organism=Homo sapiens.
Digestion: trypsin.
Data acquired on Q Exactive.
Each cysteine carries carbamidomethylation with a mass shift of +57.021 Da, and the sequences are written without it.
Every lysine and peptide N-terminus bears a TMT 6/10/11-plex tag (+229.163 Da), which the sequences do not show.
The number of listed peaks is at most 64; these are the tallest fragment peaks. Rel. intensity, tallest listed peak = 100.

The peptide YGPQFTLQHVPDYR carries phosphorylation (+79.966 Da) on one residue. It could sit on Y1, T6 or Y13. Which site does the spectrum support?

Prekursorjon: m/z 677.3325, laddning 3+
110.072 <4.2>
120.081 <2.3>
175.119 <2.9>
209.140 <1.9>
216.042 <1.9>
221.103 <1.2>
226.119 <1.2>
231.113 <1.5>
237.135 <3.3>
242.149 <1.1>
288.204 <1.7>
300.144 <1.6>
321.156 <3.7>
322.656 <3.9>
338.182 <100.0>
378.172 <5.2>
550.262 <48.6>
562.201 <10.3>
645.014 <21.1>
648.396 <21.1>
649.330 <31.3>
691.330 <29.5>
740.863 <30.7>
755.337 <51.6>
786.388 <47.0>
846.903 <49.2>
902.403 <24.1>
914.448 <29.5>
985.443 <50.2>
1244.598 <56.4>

b4 at 755.337 and b5 at 902.403: consistent with Y1, not with T6. The ions y2 at 338.182, b4 at 755.337 and b8 at 1244.598 fit Y1 and not Y13. The modification resides on Y1; written in full, Y[Phospho]GPQFTLQHVPDYR.

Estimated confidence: 99%
Peak assignments:
338.182: y2
1244.598: b8
755.337: b4
985.443: b6-H2O
846.903: b12^2
550.262: y4
786.388: y6
649.330: y5
740.863: b10^2
914.448: y7
691.330: b9^2
902.403: b5
110.072: imm H
321.156: y2-NH3
237.135: int(HV)
175.119: y1
120.081: imm F
209.140: int(HV-CO)
216.042: imm Y(ph)
226.119: int(PQ)
242.149: int(LQ)